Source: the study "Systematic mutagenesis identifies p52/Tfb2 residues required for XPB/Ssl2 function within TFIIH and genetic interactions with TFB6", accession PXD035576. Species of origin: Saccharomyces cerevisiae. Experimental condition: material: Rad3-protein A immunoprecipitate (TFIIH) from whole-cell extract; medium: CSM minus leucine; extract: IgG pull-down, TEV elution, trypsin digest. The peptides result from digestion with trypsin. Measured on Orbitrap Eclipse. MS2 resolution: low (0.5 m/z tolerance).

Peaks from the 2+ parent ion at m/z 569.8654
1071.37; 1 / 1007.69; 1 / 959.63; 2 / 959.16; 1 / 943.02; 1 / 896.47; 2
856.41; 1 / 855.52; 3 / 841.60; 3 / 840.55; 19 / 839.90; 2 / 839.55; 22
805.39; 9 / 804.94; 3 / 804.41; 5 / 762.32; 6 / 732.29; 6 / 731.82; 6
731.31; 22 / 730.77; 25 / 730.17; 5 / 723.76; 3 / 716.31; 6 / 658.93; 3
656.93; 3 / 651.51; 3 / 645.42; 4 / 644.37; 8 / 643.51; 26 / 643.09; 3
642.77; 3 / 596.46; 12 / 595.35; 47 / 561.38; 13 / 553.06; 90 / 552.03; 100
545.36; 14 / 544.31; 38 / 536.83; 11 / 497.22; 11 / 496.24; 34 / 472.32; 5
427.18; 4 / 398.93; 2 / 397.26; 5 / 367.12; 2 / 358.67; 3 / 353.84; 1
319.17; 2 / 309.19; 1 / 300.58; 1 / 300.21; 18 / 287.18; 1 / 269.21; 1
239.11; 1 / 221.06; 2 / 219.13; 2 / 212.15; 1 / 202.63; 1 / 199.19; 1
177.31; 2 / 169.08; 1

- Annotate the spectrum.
  595.35  y6
544.31  b5
496.24  y5
643.51  b6
839.55  b8
300.21  y3
545.36  b5 M+1
596.46  y6 M+1
497.22  y5 M+1
644.37  b6 M+1
397.26  b4
855.52  y8
856.41  y8 M+1

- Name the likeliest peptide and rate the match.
  ALVLFVPVPAL [0.99]

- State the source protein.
  Small ribosomal subunit protein eS7B (RPS7B, P48164), residues 57 to 67.

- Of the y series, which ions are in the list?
  y3, y5, y6 and y8.

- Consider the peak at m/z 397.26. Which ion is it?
  Ion b4 is the peak at m/z 397.26: the first 4 residues (ALVL), charge 1+.